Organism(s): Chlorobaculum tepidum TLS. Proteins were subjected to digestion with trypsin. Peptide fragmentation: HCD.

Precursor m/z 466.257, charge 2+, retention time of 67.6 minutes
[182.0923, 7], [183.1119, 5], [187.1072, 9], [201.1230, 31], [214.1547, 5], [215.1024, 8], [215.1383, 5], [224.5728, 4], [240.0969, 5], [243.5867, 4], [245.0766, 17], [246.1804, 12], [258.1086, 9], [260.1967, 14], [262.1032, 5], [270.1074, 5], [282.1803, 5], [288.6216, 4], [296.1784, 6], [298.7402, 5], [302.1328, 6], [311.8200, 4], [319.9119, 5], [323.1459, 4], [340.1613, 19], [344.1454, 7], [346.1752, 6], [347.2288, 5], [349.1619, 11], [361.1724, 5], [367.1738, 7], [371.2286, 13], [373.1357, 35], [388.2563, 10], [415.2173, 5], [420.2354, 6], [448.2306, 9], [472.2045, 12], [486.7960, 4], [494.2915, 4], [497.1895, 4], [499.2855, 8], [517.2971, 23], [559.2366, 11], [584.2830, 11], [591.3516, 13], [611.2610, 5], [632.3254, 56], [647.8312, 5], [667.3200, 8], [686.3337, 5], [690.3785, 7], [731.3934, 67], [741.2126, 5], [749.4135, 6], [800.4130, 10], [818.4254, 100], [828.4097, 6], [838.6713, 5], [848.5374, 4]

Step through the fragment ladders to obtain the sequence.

Converting the precursor at m/z 466.257 (2+) to neutral mass gives 930.499 Da.

y ions in order from the C-terminus, measured from water plus a proton (19.018):
y2 260.1967: +241.1789 = possibly K + L/I (order not shown)
y3 388.2563: +128.0596 = Q
y4 517.2971: +129.0408 = E
y5 632.3254: +115.0283 = D
y6 731.3934: +99.0680 = V
y7 818.4254: +87.0320 = S
Gap between the last y ion and the whole peptide (MH+): 113.08 = L/I

b ions, from the N-terminus, starting at a proton (1.007):
b2 201.1230: +200.1157 = possibly L/I + S, or T + V (order not shown)
b4 415.2173: +214.0943 = possibly D + V (order not shown)

The steps fix LSVDEQ<gap 241.1789>, where a mass stands for residues that they leave open. Mass does not tell L from I, so L stands for either.

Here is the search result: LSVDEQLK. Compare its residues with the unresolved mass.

- LK: calculated 241.179, observed 241.1789
Whole peptide: calculated 930.502 Da, measured 930.499.

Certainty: 99%
Fragment ions:
b2-H2O+: 183.1119
internal-SV: 187.1072
b2+: 201.1230
internal-VD: 215.1024
internal-EQ-H2O: 240.0969
internal-DE: 245.0766
internal-EQ: 258.1086
y2+: 260.1967
b3-H2O+: 282.1803
internal-SVD: 302.1328
internal-VDE: 344.1454
y3-NH3+: 371.2286
internal-DEQ: 373.1357
y3+: 388.2563
b4+: 415.2173
internal-VDEQ: 472.2045
y4-H2O+: 499.2855
y4+: 517.2971
y5+: 632.3254
y6+: 731.3934
y7-H2O+: 800.4130
y7+: 818.4254